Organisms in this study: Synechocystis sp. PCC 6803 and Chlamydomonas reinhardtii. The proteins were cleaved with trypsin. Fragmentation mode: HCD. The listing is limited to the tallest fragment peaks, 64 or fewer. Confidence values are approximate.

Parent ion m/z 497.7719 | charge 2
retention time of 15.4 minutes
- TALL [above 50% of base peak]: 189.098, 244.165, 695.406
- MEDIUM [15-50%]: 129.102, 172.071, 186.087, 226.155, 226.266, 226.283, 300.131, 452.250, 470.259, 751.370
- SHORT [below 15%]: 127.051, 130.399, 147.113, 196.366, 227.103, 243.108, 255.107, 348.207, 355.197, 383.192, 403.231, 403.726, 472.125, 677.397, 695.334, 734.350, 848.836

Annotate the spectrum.
147.113 (y1); 244.165 (y2); 470.259 (y4); 695.406 (y6); 348.207 (y6++); 172.071 (b3); 300.131 (b4); 751.370 (b8); 129.102 (y1-H2O); 226.155 (y2-H2O); 355.197 (y3-H2O); 452.250 (y4-H2O); 677.397 (y6-H2O); 403.231 (y7-H2O++); 403.726 (y7-NH3++); 734.350 (b8-NH3); 186.087 (GQ internal); 227.103 (PE internal); 243.108 (GGQ internal)

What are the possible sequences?
GGGQPKPEPK (confidence 0.90)

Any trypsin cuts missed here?
None.

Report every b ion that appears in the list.
b3, b4 and b8.

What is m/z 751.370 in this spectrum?
The peak at m/z 751.370 is b8: the first 8 residues (GGGQPKPE), charge 1+.

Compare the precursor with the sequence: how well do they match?
Calculation gives m/z 497.7694, hence an error of +4.9 ppm.